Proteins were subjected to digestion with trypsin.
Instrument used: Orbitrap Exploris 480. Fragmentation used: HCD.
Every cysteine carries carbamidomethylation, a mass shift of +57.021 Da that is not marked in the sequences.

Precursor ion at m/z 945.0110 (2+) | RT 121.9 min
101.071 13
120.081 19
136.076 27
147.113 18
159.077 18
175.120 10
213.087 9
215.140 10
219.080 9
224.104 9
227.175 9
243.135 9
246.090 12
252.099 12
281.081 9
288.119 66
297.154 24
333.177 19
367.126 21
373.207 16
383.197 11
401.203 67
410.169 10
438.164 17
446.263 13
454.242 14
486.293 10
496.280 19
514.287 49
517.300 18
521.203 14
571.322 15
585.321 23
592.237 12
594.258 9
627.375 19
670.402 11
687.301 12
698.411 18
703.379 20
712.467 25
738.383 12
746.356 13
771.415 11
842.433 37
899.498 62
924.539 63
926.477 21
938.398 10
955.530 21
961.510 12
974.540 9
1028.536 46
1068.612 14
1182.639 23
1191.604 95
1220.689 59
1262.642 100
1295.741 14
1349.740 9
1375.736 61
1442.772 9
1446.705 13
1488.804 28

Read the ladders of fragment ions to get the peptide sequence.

The precursor, m/z 945.0110 with charge state 2+, has neutral mass 1888.007 Da.

Starting from water plus a proton (19.018), the y series reads from the C-terminus:
y1 147.113: +128.095 = K
y(n) 333.177: +186.064 = a mass that would fit W, or A + D, or E + G
y(n) 446.263: +113.086 = L/I
y(n) 517.300: +71.037 = A
y(n) 703.379: +186.079 = W
y(n) 899.498: +196.119 = a mass that would fit P + V
y(n) 1028.536: +129.038 = E
y(n) 1191.604: +163.068 = Y
y(n) 1262.642: +71.038 = A
y(n) 1375.736: +113.094 = L/I
y(n) 1488.804: +113.068 = L/I
Last y ion to MH+: 400.21 = a stretch of undetermined residues

We read the b series from the N-terminus, starting from a proton (1.007):
b2 159.077: +158.070 = a mass that would fit A + S, or G + T
b3 288.119: +129.042 = E
b4 401.203: +113.084 = L/I
b5 514.287: +113.084 = L/I
b6 627.375: +113.088 = L/I
b7 698.411: +71.036 = A

So far the sequence reads <158.070>ELLLAYE<196.119>WAL<186.064>K, with masses in place of the unread parts. Mass does not tell L from I, so L stands for either.

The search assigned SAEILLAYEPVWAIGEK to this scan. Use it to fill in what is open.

158.070: SA, 158.069 by calculation
196.119: PV, 196.121 by calculation
186.064: GE, 186.064 by calculation
The peptide's calculated mass is 1887.998 Da.

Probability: 0.99
What each peak is:
| m/z | ion |
|---|---|
| 147.113 | y1 |
| 333.177 | y3 |
| 446.263 | y4 |
| 517.300 | y5 |
| 703.379 | y6 |
| 899.498 | y8 |
| 1028.536 | y9 |
| 1191.604 | y10 |
| 1262.642 | y11 |
| 1375.736 | y12 |
| 1488.804 | y13 |
| 159.077 | b2 |
| 288.119 | b3 |
| 401.203 | b4 |
| 514.287 | b5 |
| 627.375 | b6 |
| 698.411 | b7 |
| 383.197 | b4-18 |
| 496.280 | b5-18 |
| 373.207 | a4 |
| 486.293 | a5 |
| 215.140 | internal EI-28 |
| 227.175 | internal IL |
| 243.135 | internal EI |
| 454.242 | internal PVWA |
| 136.076 | imm Y |
Apparently also in the isolation window: AM[Oxidation]VEFLNLIAAEPDIAR/2 at m/z 945.00, with y1 175.120, b2 219.080, y5 571.322, b5 594.258, y8 842.433, y10 1068.612, y12 1295.741